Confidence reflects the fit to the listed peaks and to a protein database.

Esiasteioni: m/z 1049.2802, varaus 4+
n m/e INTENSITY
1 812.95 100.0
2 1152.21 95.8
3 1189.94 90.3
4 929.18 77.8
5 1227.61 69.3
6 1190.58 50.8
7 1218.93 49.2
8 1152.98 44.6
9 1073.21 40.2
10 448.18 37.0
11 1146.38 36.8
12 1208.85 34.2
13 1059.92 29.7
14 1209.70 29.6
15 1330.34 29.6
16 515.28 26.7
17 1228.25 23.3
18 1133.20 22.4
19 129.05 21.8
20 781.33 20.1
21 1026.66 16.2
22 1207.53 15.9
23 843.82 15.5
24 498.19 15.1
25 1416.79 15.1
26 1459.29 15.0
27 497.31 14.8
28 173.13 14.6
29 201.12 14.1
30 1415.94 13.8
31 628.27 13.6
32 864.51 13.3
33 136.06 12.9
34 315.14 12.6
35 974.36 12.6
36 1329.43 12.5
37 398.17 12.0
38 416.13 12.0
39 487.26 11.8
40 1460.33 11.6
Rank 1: SLTNVILGGYGTTSTAGGKPMEITGTHTEINLDNAVEYIR (0.90)
Modified residues: none
Molecular formula: C181H293N49O63S
Calculated monoisotopic mass: 4193.0951 Da
Intensity explained: 46%
Cleavages seen: 12 of 39
Order not fixed by the main ion series: S1-L2, T3-N4, G9-T13, T15-A16, G17-K19, P20-T26, H27-D33, N34-R40
Annotation: 136.06 (imm Y) | 173.13 (a2) | 201.12 (b2) | 398.17 (b4-H2O) | 416.13 (b4) | 487.26 (a5) | 497.31 (b5-H2O) | 498.19 (b5-NH3) | 515.28 (b5) | 628.27 (b6) | 781.33 (b8-NH3) | 843.82 (y14(2+)) | 864.51 (y7) | 1133.20 (y32(3+)) | 1152.21 (y33(3+)) | 1189.94 (y34(3+)) | 1208.85 (y21(2+)) | 1227.61 (y35(3+)) | 1329.43 (y24(2+)) | 1415.94 (y26(2+)) | 1459.29 (y27(2+))

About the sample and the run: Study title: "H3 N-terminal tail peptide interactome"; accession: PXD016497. Organism: Xenopus laevis. Experimental condition: material: egg extract; extract: biotinylated H3.3 N-terminal tail peptide pull-down, streptavidin beads. Protein cleavage by trypsin. How were the spectra acquired? On Orbitrap Fusion, using HCD. Fragments were measured at unit resolution, so match them within 0.5 m/z.